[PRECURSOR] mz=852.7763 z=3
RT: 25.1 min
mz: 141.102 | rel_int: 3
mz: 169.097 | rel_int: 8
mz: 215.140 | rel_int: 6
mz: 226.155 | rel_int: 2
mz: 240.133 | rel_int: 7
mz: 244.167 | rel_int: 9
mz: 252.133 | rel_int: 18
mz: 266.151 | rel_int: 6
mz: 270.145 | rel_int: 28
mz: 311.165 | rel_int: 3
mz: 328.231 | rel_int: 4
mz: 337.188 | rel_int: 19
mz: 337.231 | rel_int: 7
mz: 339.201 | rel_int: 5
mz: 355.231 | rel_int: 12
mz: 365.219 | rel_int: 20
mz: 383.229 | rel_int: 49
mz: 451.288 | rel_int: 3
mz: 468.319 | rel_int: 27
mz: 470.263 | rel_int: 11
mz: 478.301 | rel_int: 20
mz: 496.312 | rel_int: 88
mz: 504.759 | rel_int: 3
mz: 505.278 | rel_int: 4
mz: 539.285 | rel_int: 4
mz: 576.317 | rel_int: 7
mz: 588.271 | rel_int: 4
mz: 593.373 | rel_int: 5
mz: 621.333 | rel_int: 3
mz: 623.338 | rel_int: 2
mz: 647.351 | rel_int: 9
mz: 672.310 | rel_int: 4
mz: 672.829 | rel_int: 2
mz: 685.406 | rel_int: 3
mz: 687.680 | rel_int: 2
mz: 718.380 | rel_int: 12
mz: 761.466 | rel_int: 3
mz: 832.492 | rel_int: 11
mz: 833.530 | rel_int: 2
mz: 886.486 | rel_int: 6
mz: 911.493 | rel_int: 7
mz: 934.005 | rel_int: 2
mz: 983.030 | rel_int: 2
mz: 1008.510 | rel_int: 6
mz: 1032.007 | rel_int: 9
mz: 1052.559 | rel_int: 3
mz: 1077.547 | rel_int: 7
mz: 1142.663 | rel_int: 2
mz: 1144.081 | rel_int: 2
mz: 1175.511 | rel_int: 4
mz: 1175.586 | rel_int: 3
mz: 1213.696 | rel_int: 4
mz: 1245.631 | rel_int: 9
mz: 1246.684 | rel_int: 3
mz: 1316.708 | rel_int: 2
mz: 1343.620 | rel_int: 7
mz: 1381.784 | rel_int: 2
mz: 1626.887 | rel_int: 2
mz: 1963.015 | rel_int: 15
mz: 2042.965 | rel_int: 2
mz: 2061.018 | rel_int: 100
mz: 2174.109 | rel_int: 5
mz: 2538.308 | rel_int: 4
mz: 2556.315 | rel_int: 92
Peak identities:
- y(2), 244.167
- y(4), 470.263
- y(8), 911.493
- y(10), 1175.511
- y(10)^2+, 588.271
- y(12), 1343.620
- y(12)^2+, 672.310
- y(21), 2061.018
- y(22), 2174.109
- y(23)^2+, 1144.081
- b(2), 169.097
- b(3), 270.145
- b(4), 383.229
- b(5), 496.312
- b(6), 593.373
- b(8), 761.466
- b(9), 832.492
- b(13), 1142.663
- b(14), 1213.696
- b(16), 1381.784
- y(2)-H2O, 226.155
- y(10)-H3PO4, 1077.547
- y(10)-H3PO4^2+, 539.285
- y(12)-H3PO4, 1245.631
- y(12)-H3PO4^2+, 623.338
- y(13)-H3PO4, 1316.708
- y(21)-H3PO4, 1963.015
- y(21)-H2O, 2042.965
- b(3)-H2O, 252.133
- b(4)-H2O, 365.219
- b(5)-H2O, 478.301
- a(2), 141.102
- a(5), 468.319
- precursor, 2556.315
- internal TL, 215.140
- internal PAA, 240.133
- internal PPA, 266.151
- internal PPAA, 337.188
- internal PPAAPA, 505.278
Best candidate: PATLLPPAAPAAAAPAPS[+79.9663]PESKPEPK
P(correct): 95%
Calculated monoisotopic mass: 2555.3037 Da
Precursor mass error: +1.3 ppm
Matched intensity: 84%
Order not shown by the fragments: P1-A2, P7-A8, P10-A13, P15-A16, P17-S18, P19-K22, P23-E24, P25-K26

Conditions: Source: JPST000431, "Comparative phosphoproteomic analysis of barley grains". The sample: organism: Hordeum vulgare; material: seed embryo; extract: phosphopeptide enrichment (HAMMOC). Cleavage enzyme: trypsin. Analysis was carried out on TripleTOF 5600.